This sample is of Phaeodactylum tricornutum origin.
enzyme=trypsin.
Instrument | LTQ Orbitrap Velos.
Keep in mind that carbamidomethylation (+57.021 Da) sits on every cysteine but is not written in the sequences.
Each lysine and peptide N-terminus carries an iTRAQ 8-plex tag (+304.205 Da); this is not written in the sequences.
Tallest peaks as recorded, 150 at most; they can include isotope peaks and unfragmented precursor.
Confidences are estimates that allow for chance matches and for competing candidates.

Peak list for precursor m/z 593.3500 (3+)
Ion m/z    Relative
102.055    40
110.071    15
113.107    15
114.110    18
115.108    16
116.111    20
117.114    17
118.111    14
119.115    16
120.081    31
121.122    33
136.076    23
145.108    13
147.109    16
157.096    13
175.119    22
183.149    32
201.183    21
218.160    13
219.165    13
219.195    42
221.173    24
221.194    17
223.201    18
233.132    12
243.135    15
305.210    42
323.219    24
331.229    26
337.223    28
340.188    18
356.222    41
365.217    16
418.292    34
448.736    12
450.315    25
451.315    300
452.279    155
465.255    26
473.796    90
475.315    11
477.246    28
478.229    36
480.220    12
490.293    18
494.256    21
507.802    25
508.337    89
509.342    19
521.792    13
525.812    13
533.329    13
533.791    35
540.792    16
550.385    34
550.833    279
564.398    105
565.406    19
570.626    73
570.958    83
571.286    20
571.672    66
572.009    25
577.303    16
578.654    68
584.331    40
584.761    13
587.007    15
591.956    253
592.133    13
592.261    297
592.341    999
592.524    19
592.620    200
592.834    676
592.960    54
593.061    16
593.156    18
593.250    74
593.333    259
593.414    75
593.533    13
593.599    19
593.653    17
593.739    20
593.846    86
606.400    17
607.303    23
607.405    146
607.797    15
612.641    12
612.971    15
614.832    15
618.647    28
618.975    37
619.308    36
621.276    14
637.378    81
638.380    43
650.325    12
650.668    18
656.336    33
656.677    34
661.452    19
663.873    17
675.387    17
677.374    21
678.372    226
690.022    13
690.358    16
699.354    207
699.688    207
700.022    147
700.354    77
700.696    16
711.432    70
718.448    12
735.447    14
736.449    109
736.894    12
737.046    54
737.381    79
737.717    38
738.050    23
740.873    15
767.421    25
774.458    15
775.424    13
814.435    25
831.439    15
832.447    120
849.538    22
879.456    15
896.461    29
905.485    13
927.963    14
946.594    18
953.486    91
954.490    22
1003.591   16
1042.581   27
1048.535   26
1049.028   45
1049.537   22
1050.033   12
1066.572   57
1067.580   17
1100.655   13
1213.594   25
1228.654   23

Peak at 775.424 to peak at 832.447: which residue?
With a residue mass of 57.021, glycine (G) matches the gap of 57.023.

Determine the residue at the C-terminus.
Lysine, K.

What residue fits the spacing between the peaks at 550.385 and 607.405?
For a gap of 57.020, the match is glycine (G), with residue mass 57.021.

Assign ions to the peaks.
451.315: y(1); 550.833: y(8)^2; 678.372: b(3); 452.279: b(1); 607.405: y(3); 832.447: b(5); 736.449: y(4); 473.796: y(6)^2; 305.210: intact tag; 102.055: Imm-E; 478.229: internal PQ[Deamidated]PGP; 550.385: y(2); 121.122: reporter; 1042.581: b(7); 814.435: b(5)-H2O; 1228.654: b(9); 849.538: y(5); 494.256: internal PGPIE; 116.111: reporter; 946.594: y(6); 114.110: reporter; 340.188: internal PIE; 663.873: y(10)^2; 117.114: reporter; 119.115: reporter; 365.217: internal PGPI; 115.108: reporter; 243.135: internal IE; 113.107: reporter; 118.111: reporter; 157.096: internal GV; 775.424: b(4); 1100.655: y(8)

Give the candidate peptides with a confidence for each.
{"FPQ[Deamidated]PGPIEGVK": 0.98}